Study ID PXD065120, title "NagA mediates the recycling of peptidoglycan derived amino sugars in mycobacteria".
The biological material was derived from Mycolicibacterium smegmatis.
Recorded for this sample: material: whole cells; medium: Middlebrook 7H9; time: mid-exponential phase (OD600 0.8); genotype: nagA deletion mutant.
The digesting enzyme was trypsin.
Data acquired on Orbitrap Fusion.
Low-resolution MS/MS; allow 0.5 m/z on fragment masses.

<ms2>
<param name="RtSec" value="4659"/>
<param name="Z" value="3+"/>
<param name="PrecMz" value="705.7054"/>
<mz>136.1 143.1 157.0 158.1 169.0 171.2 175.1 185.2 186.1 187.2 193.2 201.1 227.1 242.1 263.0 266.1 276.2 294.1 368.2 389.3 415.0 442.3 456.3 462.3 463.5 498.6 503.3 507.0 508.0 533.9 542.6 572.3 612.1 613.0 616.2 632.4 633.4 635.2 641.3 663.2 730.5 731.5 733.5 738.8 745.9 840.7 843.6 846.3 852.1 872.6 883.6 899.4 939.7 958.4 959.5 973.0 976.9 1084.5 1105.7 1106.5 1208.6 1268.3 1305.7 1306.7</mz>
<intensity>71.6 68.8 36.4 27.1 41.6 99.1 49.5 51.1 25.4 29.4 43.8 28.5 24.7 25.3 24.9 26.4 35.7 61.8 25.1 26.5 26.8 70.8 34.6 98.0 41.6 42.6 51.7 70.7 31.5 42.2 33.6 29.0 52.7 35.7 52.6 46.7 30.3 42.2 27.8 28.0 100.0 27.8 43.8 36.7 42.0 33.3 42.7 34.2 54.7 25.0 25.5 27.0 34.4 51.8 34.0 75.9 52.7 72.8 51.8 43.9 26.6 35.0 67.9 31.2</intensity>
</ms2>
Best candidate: VAAGM[Oxidation]GAHVTVFDLNINTLR, probability 99%
PTMs: oxidation on M5
Molecular formula: C92H151N27O28S
Calculated mass: 2114.0943 Da
Intensity explained: 30%
Backbone bonds with an ion: 10 of 19
Taxon: Mycolicibacterium smegmatis
Assigned peaks: 175.1 [y1] | 389.3 [y3] | 730.5 [y6] | 843.6 [y7] | 958.4 [y8] | 1105.7 [y9] | 1305.7 [y11] | 973.0 [y18++] | 171.2 [b2] | 242.1 [b3] | 456.3 [b10++] | 143.1 [a2] | 503.3 [y4 or b6] | 731.5 [y6 isotope] | 959.5 [y8 isotope] | 1306.7 [y11 isotope]